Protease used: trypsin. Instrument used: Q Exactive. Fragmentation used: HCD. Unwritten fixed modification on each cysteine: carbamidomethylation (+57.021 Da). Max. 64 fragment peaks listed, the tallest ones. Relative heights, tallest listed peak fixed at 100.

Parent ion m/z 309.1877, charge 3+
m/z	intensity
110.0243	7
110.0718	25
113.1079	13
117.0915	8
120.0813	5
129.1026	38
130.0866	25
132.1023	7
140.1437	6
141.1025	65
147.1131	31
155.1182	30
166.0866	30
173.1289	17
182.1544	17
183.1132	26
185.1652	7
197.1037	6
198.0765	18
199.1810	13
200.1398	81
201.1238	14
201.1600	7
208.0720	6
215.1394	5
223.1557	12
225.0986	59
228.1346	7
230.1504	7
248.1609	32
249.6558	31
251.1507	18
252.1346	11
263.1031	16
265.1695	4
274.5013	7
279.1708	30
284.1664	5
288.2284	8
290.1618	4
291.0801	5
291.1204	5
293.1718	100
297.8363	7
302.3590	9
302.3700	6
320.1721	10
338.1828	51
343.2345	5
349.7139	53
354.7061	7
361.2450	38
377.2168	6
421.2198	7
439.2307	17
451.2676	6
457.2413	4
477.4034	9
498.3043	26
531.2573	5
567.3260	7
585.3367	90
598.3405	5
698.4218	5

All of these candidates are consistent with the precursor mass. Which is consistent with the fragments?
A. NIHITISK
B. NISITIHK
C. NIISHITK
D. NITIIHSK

C. In terms of matched b and y ions, the counts are 5 for A, 7 for B, 10 for C and 4 for D.

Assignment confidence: 99%
Peak assignments:
293.17 → y5^2+
585.34 → y5
200.14 → a2
225.10 → internal-SH
349.71 → y6^2+
338.18 → internal-ISH
361.25 → y3
129.10 → y1-18
248.16 → y2
249.66 → y4^2+
147.11 → y1
183.11 → internal-IS-18
498.30 → y4
110.07 → imm(H)
130.09 → y1-17
251.15 → internal-HI
439.23 → internal-SHIT
173.13 → internal-IS-28
201.12 → internal-IS
223.16 → internal-HI-28
320.17 → internal-ISH-18
230.15 → y2-18
567.33 → y5-18
228.13 → b2
197.10 → internal-SH-28
451.27 → internal-IISH
284.17 → y5-18^2+
698.42 → y6
215.14 → internal-IT
343.23 → y3-18